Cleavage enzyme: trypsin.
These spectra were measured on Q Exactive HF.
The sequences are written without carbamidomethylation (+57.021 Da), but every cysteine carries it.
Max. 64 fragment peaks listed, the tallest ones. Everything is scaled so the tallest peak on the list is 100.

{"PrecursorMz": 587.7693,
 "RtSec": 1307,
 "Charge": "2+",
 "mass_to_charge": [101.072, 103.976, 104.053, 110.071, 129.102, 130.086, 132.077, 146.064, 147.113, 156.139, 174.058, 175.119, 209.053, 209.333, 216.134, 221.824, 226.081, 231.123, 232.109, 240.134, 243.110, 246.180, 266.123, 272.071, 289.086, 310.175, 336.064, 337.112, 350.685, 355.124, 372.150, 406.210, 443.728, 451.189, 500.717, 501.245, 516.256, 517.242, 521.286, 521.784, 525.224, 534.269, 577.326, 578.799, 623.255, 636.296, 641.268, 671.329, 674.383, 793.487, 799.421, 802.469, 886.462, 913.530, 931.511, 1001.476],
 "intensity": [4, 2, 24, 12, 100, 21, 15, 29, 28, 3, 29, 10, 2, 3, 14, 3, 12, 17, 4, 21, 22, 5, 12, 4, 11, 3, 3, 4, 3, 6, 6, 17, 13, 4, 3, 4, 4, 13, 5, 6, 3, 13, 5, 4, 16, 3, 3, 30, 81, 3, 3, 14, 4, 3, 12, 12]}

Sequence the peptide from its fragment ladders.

The precursor has m/z 587.7693 and charge 2+, which gives a neutral mass of 1173.524 Da.

y series, reading in from the C-terminus, initial value water plus a proton (19.018):
y1 147.113: +128.095 = K
y2 246.180: +99.067 = V
y3 406.210: +160.030 = C(+57.02)
y4 534.269: +128.059 = Q
y5 671.329: +137.060 = H
y6 799.421: +128.092 = K
y7 886.462: +87.041 = S
y8 1001.476: +115.014 = D
From the final y ion to the full peptide (MH+): 173.06 = M with the terminal +42.01

b series | from N-terminus | start H+ (1.007):
b1 174.058: +173.051 = M with the terminal +42.01
b2 289.086: +115.028 = D
b 641.268: +352.182 = an unassigned stretch

Assigned peptide (ac)-MDSKHQCVK, theoretical mass 1173.527 Da.

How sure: confident
Annotation:
y1+ 147.113
y2+ 246.180
y3+ 406.210
y4+ 534.269
y5+ 671.329
y6+ 799.421
y7+ 886.462
y7++ 443.728
y8+ 1001.476
y8++ 501.245
b1+ 174.058
b2+ 289.086
b5+ 641.268
y1-H2O+ 129.102
y1-NH3+ 130.086
y4-H2O+ 516.256
y4-NH3+ 517.242
b5-H2O+ 623.255
a1+ 146.064
int. SK 216.134
int. HQ 266.123
int. HQCV 525.224
imm Q 101.072
imm M 104.053
imm H 110.071